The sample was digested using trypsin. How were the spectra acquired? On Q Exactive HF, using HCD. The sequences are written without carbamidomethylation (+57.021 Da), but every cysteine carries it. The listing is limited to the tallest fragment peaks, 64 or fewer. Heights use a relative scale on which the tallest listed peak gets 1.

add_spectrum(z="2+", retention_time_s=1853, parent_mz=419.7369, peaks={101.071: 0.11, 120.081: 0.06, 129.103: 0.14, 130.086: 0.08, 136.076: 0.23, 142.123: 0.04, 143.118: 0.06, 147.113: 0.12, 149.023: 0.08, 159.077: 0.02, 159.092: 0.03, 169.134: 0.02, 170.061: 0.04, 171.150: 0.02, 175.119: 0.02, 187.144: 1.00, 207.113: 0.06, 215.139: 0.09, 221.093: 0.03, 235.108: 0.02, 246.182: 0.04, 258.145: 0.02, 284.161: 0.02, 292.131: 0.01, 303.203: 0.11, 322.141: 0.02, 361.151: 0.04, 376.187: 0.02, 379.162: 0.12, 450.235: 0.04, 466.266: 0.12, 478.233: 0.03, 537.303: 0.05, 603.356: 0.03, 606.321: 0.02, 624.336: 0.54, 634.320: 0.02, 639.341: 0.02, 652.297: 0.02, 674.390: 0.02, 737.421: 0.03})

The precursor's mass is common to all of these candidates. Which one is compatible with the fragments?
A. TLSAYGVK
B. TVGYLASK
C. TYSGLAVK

The answer is TLSAYGVK, option A.

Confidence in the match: 99%
Identified fragments: 129.10 y1-H2O, 130.09 y1-NH3, 136.08 imm. Y, 147.11 y1, 159.08 int SA, 187.14 a2, 207.11 int AY-CO, 215.14 b2, 221.09 int YG, 235.11 int AY, 246.18 y2, 284.16 b3-H2O, 292.13 int AYG, 303.20 y3, 322.14 int SAY, 379.16 int SAYG, 466.27 y4, 537.30 y5, 606.32 y6-H2O, 624.34 y6, 737.42 y7